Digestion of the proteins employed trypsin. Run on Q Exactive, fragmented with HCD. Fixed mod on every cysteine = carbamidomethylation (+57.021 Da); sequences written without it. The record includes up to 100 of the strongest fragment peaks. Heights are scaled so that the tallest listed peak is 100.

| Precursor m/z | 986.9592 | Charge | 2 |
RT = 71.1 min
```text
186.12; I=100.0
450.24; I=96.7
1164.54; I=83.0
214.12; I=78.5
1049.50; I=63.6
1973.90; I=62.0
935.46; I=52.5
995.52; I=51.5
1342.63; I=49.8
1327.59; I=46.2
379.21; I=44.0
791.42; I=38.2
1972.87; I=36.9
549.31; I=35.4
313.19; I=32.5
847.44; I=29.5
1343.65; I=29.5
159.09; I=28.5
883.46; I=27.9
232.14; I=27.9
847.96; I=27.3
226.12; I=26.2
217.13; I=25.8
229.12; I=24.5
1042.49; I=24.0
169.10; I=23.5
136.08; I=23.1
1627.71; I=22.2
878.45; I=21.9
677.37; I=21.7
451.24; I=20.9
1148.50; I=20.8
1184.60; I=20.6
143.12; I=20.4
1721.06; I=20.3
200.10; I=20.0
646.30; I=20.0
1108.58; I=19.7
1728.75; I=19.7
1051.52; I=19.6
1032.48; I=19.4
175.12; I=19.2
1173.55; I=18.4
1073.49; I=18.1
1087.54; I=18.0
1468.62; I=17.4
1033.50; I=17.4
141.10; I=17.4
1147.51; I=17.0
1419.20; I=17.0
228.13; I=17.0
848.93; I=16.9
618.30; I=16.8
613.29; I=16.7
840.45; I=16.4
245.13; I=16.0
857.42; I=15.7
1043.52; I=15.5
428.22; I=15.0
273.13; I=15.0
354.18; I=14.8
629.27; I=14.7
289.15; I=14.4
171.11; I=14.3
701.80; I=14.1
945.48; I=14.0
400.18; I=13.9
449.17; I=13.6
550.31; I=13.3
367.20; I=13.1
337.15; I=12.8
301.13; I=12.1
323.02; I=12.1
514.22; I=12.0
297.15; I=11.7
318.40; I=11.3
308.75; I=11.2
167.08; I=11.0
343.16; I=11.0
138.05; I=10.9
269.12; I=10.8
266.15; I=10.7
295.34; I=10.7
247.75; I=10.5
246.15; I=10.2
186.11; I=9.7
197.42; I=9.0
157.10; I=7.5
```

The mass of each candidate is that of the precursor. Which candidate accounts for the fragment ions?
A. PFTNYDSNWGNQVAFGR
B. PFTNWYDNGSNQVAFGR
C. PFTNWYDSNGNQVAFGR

Choose B, PFTNWYDNGSNQVAFGR.

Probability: 90%
Marked peaks: 450.24 is y4+ | 1164.54 is y11+ | 1049.50 is y10+ | 935.46 is y9+ | 1327.59 is y12+ | 379.21 is y3+ | 791.42 is y7+ | 549.31 is y5+ | 159.09 is immonium W | 232.14 is y2+ | 217.13 is a2+ | 136.08 is immonium Y | 1627.71 is y14+ | 878.45 is y8+ | 677.37 is y6+ | 646.30 is b5+ | 1728.75 is y15+ | 1032.48 is y10-NH3+ | 175.12 is y1+ | 1147.51 is y11-NH3+ | 618.30 is a5+ | 245.13 is b2+ | 629.27 is b5-NH3+